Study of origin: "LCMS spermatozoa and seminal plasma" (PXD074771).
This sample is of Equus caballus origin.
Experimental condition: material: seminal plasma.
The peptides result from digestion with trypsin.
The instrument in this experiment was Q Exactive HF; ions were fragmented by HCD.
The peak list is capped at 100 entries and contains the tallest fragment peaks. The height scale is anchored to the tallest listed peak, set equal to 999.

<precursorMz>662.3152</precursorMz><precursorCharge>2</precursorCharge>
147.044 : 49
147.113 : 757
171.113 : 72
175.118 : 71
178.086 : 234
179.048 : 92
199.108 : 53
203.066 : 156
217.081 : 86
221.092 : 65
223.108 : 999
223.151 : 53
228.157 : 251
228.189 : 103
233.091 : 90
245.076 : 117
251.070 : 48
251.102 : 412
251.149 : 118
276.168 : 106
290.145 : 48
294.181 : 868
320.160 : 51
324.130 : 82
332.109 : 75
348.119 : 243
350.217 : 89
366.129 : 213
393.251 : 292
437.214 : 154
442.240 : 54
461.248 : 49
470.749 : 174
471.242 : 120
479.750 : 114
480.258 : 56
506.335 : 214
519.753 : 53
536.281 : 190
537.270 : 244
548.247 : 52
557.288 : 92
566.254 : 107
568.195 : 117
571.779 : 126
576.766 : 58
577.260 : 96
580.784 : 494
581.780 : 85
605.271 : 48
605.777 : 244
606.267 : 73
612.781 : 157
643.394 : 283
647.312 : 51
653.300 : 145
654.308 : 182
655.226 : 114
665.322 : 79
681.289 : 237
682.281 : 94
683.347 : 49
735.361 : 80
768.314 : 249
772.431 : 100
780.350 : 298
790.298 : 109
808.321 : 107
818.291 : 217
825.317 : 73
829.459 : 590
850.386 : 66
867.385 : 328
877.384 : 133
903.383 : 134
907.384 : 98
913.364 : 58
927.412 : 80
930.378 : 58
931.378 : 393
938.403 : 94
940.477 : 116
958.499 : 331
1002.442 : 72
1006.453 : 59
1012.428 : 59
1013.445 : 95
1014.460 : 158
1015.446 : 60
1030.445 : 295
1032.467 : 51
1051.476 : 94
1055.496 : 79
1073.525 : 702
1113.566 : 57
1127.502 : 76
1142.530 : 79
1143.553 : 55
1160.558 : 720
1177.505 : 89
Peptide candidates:
1. YSDEGEHLVFK - very high
Molecular formula: C60H86N14O20 | Precursor mass error: +1.2 ppm | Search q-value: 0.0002 | Protein match: ADAM metallopeptidase domain 7 (ADAM7, A0A3Q2GXG2) | Measured neutral mass: 1322.616 Da | Residues whose order the peaks leave open: none
Assignments: 147.113 y1 | 203.066 SD internal | 217.081 DE-CO internal | 223.108 a2 | 233.091 b2-H2O | 245.076 DE internal | 251.102 b2 | 251.149 HL internal | 276.168 y2-H2O | 294.181 y2 | 324.130 GEH internal | 332.109 SDE internal | 348.119 b3-H2O | 350.217 HLV internal | 366.129 b3 | 393.251 y3 | 437.214 GEHL internal | 470.749 y8-H2O++ | 471.242 y8-NH3++ | 479.750 y8++ | 506.335 y4 | 537.270 y9++ | 571.779 y10-H2O++ | 580.784 y10++ | 643.394 y5 | 653.300 precursor-H2O++ | 772.431 y6 | 790.298 a7 | 818.291 b7 | 829.459 y7 | 903.383 a8 | 913.364 b8-H2O | 931.378 b8 | 940.477 y8-H2O | 958.499 y8 | 1012.428 b9-H2O | 1030.445 b9 | 1073.525 y9 | 1160.558 y10 | 1177.505 b10